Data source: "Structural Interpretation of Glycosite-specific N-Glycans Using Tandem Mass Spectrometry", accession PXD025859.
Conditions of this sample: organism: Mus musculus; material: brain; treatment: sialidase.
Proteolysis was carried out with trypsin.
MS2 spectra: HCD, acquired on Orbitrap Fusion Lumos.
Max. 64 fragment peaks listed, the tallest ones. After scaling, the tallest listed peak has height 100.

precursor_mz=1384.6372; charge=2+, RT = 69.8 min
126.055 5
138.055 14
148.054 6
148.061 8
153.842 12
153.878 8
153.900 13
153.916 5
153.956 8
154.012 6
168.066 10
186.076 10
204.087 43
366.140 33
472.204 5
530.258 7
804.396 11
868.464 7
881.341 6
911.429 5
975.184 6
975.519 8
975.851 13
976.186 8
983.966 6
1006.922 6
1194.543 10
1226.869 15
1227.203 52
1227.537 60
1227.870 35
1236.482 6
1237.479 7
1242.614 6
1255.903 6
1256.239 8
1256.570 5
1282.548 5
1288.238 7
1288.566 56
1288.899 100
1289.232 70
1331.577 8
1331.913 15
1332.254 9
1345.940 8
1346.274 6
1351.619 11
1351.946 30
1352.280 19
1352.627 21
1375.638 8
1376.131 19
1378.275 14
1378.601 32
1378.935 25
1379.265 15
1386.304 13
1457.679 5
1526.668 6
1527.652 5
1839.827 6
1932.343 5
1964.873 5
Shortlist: no reliable match